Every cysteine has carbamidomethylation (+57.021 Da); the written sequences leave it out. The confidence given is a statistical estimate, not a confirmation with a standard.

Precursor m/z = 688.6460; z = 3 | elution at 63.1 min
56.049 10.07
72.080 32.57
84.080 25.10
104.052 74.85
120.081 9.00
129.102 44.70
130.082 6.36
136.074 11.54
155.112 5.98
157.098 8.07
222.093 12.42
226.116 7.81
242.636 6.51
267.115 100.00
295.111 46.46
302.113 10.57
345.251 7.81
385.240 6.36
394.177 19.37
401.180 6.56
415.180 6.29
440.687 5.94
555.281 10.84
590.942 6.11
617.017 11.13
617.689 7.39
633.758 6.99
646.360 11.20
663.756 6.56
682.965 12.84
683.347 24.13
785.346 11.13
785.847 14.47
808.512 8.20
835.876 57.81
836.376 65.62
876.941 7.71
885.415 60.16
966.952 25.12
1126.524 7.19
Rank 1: MYVTMDRYENDWDVVK
Estimated confidence: probable
Runners-up: n/a
Molecular formula: C91H134N22O29S2; Monoisotopic mass: 2062.9128 Da; Share of listed intensity explained: 79%; Backbone bonds with an ion: 6 of 15; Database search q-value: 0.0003; Source protein: 2,3-bisphosphoglycerate-independent phosphoglycerate mutase (L484_022764, W9SCE4); Location: 207-222; Order not fixed by the main ion series: M5-D11, W12-D13, V14-K16
Marked peaks:
a(2) 267.115
Imm-M 104.052
y(13)²⁺ iso1 836.376
y(14)²⁺ 885.415
y(13)²⁺ 835.876
b(2) 295.111
y(1)-H2O 129.102
Imm-V 72.080
y(15)²⁺ 966.952
Imm-K-NH3 84.080
b(3) 394.177
y(12)²⁺ iso1 785.847
precursor-NH3³⁺ 682.965
Imm-Y 136.074
y(5) 646.360
y(12)²⁺ 785.346
internal DW 302.113
y(3) 345.251
internal WDV 401.180
b(7)-NH3²⁺ 440.687

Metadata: Sample: Morus alba. Conditions of this sample: material: suspension culture cells; extract: total protein, phenol extraction, tryptic digest; treatment: control (unelicited); time: 72 h. Proteolytic enzyme: trypsin. Spectra were recorded on 6550 iFunnel Q-TOF LC/MS using CID fragmentation.